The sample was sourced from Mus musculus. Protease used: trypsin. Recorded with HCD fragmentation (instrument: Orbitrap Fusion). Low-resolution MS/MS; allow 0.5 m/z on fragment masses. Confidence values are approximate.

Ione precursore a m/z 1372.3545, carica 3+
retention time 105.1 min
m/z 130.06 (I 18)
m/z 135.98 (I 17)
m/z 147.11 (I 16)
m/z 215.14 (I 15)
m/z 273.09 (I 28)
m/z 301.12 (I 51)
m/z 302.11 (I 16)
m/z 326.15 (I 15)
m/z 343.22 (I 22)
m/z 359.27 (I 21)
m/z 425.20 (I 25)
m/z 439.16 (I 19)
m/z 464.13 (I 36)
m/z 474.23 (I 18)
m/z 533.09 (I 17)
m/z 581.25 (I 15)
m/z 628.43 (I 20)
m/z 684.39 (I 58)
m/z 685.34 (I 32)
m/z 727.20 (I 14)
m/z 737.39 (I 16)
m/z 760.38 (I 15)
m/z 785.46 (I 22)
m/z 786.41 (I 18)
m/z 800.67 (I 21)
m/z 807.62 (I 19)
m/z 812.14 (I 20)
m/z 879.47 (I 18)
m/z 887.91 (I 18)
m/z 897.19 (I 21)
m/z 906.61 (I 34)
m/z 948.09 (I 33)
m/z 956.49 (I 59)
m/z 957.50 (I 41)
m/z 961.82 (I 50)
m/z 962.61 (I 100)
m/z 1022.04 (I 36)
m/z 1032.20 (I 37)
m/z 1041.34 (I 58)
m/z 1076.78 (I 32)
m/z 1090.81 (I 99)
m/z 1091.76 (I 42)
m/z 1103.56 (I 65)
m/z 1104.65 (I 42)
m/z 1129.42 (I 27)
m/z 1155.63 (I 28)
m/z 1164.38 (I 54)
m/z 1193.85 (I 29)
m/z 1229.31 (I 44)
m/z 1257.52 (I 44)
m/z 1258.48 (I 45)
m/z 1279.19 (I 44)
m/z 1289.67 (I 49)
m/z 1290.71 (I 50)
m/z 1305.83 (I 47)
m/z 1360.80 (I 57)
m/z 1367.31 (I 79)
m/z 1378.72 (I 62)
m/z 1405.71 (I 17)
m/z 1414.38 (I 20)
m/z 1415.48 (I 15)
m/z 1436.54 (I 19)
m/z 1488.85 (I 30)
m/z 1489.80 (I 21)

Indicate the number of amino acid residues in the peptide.
Peptide length = 39 residues.

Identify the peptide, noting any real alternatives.
- NWYQGDNHNKPMNPLITGVFGATAGAASVFGNTPLDVIK	high, 99%

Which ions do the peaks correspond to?
147.11: y1, 359.27: y3, 474.23: y4, 684.39: y6, 343.22: y6++, 785.46: y7, 956.49: y9, 1103.56: y10, 1289.67: y12, 1360.80: y13, 1488.85: y15, 1258.48: y26++, 301.12: b2, 464.13: b3, 1129.42: b9, 1257.52: b10, 961.82: b16++, 1090.81: b19++, 1164.38: b20++, 130.06: y1-NH3, 273.09: a2, 135.98: Imm-Y, 685.34: y6 M+1, 957.50: y9 M+1, 1104.65: y10 M+1, 1290.71: y12 M+1, 1489.80: y15 M+1

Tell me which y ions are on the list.
y1, y3, y4, y6, y7, y9, y10, y12, y13, y15 and y26.

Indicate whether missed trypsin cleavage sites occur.
No site was missed.

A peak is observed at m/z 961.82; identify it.
The peak at m/z 961.82 is b16++: the first 16 residues (NWYQGDNHNKPMNPLI), charge 2+.

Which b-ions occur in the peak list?
b2, b3, b9, b10, b16, b19 and b20.